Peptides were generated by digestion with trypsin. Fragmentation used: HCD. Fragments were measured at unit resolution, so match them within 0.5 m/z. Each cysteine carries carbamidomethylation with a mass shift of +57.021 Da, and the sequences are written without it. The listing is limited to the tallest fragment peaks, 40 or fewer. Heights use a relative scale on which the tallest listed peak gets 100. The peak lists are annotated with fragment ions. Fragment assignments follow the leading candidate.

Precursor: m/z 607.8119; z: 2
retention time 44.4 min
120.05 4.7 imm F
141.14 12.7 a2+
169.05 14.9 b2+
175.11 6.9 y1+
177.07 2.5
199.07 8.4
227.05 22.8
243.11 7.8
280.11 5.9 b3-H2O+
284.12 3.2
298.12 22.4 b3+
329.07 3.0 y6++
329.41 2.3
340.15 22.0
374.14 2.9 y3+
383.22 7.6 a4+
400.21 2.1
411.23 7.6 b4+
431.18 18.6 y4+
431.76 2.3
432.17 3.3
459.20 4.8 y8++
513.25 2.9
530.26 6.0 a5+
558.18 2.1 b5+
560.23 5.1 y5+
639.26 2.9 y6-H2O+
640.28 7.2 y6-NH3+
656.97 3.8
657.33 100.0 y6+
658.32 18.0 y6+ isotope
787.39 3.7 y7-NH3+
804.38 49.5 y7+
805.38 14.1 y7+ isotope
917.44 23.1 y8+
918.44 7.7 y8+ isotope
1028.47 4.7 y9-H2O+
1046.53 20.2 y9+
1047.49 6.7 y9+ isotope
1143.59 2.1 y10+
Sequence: APELFPEGAQR
Match confidence: confident, 99%
Other candidates: n/a
Modifications: none | Theoretical neutral mass: 1213.6091 Da | Precursor error: +0.1 ppm | Precursor neutral mass: 1213.609 Da